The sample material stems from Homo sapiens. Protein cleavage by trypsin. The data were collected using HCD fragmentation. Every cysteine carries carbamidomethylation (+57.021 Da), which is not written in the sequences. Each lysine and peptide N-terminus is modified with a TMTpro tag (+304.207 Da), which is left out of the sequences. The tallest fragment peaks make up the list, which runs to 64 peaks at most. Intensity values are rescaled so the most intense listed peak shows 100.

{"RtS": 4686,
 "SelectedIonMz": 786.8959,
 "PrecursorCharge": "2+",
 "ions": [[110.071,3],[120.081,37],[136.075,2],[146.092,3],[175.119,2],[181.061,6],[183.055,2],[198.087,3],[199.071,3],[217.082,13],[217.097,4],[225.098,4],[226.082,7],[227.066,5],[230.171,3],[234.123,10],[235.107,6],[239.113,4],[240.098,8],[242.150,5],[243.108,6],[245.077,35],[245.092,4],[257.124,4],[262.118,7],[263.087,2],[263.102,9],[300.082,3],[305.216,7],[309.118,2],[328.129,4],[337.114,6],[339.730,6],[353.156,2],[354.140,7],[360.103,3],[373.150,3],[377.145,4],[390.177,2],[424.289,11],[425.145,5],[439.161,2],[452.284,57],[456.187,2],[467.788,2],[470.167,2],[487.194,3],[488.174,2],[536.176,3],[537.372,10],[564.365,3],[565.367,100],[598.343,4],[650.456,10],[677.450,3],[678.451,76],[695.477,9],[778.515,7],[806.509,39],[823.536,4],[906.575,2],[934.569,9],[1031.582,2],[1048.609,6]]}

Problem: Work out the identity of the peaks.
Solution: {"b_2": 565.367, "b_3": 678.451, "b_1": 452.284, "b_4": 806.509, "imm F": 120.081, "y_2-H2O": 245.077, "a_1": 424.289, "a_2": 537.372, "internal NF-CO": 234.123, "a_3": 650.456, "b_5": 934.569, "internal FD": 263.102, "intact tag": 305.216, "internal NF": 262.118, "a_4": 778.515, "internal QN": 243.108, "internal FD-CO": 235.107, "b_6": 1048.609, "internal LQ": 242.150, "internal NFD": 377.145, "internal QQ": 257.124, "y_3-H2O": 360.103, "y_2": 263.087, "internal QNF": 390.177, "a_5": 906.575, "b_6-NH3": 1031.582}

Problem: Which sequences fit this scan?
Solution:
- FLLQQNFDED 0.99

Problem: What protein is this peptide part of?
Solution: UV excision repair protein RAD23 homolog B (RAD23B, P54727), residues 400 to 409.

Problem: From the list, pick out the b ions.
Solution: b1, b2, b3, b4, b5 and b6.

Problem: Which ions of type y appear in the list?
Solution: y2.